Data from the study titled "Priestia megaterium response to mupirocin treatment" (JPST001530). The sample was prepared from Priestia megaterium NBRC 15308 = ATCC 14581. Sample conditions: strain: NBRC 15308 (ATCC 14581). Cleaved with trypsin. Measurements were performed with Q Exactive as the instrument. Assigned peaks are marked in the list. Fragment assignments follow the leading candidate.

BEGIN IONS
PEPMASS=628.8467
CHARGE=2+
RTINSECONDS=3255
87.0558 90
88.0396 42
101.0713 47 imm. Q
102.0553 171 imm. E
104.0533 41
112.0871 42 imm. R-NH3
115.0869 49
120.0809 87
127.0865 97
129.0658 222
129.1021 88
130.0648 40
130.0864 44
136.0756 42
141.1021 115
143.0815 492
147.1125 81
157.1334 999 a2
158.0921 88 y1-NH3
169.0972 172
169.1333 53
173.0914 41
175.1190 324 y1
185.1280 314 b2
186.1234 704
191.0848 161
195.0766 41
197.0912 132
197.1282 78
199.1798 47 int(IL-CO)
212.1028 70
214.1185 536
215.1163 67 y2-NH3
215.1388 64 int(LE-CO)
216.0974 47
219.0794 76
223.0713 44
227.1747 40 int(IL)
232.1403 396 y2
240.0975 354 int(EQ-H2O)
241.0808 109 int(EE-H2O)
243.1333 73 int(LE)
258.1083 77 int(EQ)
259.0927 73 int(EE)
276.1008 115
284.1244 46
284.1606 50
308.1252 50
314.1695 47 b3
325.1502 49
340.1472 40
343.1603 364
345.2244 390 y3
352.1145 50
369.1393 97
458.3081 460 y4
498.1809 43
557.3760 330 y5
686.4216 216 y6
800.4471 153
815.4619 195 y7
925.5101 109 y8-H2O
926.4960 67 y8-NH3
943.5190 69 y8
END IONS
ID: ALEQEEVILGR
Posterior probability: 99%
Matched intensity: 52%; Cleavages seen: 9 of 10; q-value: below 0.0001; Taxon: Priestia megaterium; Measured neutral mass: 1255.679 Da; Residues the ladder does not order: A1-L2